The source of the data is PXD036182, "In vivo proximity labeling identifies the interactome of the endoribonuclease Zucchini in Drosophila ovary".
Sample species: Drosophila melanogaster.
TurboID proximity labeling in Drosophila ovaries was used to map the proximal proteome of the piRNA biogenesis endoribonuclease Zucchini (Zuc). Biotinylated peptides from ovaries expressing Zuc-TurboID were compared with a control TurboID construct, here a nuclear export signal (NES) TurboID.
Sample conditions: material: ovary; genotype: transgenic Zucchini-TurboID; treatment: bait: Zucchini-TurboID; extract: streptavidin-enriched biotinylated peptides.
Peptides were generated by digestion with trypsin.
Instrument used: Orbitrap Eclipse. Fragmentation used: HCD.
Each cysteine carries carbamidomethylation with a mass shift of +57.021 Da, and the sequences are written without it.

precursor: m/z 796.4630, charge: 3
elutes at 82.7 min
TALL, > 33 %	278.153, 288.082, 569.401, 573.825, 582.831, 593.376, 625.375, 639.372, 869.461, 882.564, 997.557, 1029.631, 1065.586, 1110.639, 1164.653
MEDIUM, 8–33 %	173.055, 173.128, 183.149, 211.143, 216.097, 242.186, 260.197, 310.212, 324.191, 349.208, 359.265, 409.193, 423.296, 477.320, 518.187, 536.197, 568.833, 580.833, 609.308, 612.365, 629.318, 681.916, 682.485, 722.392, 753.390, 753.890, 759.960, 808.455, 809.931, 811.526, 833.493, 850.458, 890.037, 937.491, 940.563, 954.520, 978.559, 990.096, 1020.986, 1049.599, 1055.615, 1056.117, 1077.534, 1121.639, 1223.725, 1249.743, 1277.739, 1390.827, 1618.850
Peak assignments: 242.19 = IK internal | 278.15 = y2+ | 324.19 = b3+ | 409.19 = y3+ | 573.83 = b10-H2O++ | 582.83 = b10++ | 593.38 = b5+ | 609.31 = y5+ | 612.37 = y10++ | 639.37 = b11++ | 722.39 = y6+ | 759.96 = b13++ | 833.49 = b14++ | 850.46 = b7+ | 869.46 = y7+ | 890.04 = b15++ | 937.49 = b8+ | 940.56 = b16++ | 990.10 = b17++ | 997.56 = y8+ | 1055.62 = b18++ | 1056.12 = b18++ isotope | 1065.59 = b9+ | 1110.64 = y9+ | 1164.65 = b10+ | 1223.73 = y10+ | 1249.74 = a11+ | 1277.74 = b11+ | 1390.83 = b12+
First choice: [Gln->pyro-Glu]-QVLLRPCSKVIIKFLTVMMK
Confidence: confident
Modified residues: cyclisation to pyroglutamate on the N-terminus | Chemical formula: C110H191N27O25S3 | Calculated monoisotopic mass: 2386.3667 Da | Error: +0.2 ppm | Explained intensity: 53% | Cleavages seen: 14 of 19 | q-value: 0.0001